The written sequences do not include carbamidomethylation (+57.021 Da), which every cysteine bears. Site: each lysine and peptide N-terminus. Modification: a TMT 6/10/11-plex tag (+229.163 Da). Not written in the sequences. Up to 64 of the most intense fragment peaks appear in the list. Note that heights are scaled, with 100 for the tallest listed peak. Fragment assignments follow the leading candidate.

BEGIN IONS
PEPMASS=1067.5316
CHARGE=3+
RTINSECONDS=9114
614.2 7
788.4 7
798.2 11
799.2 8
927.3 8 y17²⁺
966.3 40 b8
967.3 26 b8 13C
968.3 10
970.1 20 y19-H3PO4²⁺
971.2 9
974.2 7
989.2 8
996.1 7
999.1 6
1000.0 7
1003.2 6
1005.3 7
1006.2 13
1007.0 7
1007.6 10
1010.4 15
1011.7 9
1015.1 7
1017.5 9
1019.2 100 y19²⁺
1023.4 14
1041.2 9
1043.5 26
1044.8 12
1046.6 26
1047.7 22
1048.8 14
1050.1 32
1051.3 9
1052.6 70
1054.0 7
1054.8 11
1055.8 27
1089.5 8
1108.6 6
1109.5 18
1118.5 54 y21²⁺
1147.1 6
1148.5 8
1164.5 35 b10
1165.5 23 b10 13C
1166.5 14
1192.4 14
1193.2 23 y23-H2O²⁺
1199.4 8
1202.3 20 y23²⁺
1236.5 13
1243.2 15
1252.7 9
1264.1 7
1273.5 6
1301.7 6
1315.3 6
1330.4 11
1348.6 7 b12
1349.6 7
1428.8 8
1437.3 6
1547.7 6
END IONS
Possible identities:
1. LAEAPSPAPTPSPTPLEDFGLQTSAS(ph)PGR, 0.55
2. LAEAPSPAPTPSPTPLEDFGLQTS(ph)ASPGR, 0.15
3. LAEAPSPAPTPSPT(ph)PLEDFGLQTSASPGR, 0.10
4. LAEAPSPAPTPSPTPLEDFGLQT(ph)SASPGR, 0.05
5. something unlisted, 0.15
Positional isomers that this scan does not fully resolve.
Protein: Protein scribble homolog (Scrib, Q80U72)
Position in protein: 1546-1574
Measured neutral mass: 3199.573 Da

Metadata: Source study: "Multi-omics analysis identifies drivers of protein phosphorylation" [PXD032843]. Organism of origin: Mus musculus. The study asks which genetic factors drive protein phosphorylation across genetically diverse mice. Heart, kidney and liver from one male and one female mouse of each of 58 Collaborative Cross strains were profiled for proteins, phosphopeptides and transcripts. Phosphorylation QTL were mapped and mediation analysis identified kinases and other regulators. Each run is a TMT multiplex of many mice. Recorded for this sample: strain: Collaborative Cross strains (mixed in multiplex); material: liver; treatment: fasted 6 hours; extract: Fe-NTA phosphopeptide enrichment; multiplexed samples: male and female mice of 58 Collaborative Cross strains plus pooled reference. The proteins had been digested by trypsin. For these spectra the fragmentation method was CID. Fragments were measured at unit resolution, so match them within 0.5 m/z.